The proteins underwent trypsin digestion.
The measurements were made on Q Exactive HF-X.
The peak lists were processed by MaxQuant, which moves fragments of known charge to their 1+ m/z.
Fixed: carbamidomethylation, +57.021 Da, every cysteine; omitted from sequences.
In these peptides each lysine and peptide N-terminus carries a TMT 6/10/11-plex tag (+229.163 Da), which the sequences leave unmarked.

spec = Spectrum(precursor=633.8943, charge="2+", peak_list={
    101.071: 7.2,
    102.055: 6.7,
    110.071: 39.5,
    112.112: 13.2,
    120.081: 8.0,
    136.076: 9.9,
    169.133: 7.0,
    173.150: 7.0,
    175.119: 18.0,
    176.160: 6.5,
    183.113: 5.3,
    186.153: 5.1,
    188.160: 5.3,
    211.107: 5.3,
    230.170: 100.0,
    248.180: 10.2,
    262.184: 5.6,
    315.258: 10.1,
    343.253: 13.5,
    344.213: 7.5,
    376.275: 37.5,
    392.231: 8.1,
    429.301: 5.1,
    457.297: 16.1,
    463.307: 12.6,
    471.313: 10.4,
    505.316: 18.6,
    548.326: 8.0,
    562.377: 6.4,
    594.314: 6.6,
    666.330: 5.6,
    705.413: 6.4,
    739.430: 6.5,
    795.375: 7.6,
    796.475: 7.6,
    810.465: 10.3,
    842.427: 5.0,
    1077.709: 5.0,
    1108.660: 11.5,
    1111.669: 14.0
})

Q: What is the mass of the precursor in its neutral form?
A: First m/z − 1.00728, then × 2: 1265.774 Da.

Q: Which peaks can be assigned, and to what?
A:
  101.071 Imm-Q
  136.076 Imm-Y
  230.170 tag ion
  315.258 a1
  343.253 b1
  376.275 y1
  463.307 y2
  471.313 b2
  562.377 y3
  705.413 b4
  796.475 y5

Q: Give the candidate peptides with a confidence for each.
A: LQYAVSK
Match confidence: fairly high